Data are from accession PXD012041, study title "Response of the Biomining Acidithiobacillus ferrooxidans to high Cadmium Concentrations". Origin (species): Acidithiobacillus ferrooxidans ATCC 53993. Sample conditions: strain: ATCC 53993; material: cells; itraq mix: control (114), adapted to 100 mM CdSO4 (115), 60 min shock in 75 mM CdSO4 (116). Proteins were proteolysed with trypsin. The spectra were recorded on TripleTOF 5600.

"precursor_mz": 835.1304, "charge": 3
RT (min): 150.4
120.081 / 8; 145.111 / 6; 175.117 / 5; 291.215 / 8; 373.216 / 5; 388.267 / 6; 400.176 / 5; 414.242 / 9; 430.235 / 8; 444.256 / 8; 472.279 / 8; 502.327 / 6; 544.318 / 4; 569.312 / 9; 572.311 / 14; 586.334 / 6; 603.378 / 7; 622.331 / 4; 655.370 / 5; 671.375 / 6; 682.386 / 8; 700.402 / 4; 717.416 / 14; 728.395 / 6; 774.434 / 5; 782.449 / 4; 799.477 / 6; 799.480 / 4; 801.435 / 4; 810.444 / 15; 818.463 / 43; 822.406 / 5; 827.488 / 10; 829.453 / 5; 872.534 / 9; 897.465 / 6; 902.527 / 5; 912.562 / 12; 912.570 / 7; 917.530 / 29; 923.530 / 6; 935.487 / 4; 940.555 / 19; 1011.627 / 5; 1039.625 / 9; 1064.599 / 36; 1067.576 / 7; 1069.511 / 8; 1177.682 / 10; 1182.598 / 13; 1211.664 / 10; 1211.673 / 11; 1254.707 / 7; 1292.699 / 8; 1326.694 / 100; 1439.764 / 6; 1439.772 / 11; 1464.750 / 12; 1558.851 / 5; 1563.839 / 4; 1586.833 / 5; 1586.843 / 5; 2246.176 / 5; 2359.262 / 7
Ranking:
  [iTRAQ4plex]-LGDRLQLVGDDIFVTNTTILR	99%
Elemental formula: C108[13C]3H187N30[15N]O34
Monoisotopic mass: 2502.3928 Da
Precursor mass error: -9.3 ppm
Bonds covered: 15 of 20
From protein: Enolase (eno, B5EPM7)
Residues: 302-322
Order taken from the database: G2-D3, L5-Q6, G9-D10, T18-L20
Ion assignments: y1+ (175.117), y4+ (502.327), y5+ (603.378), y6+ (717.416), y7+ (818.463), y8+ (917.530), y9+ (1064.599), y10+ (1177.682), y11+ (1292.699), y13+ (1464.750), y14+ (1563.839), y20+ (2246.176), b3+ (430.235), b4+ (586.334), b6+ (827.488), b6++ (414.242), b7+ (940.555), b8+ (1039.625), b10+ (1211.673), b11+ (1326.694), b12+ (1439.772), b13+ (1586.843), y7-NH3+ (801.435), b4-NH3+ (569.312), b5-NH3+ (682.386), b6-NH3+ (810.444), b7-NH3+ (923.530), a6+ (799.480), a7+ (912.562), a8+ (1011.627), a13+ (1558.851), precursor-NH3+++ (829.453), F immonium (120.081)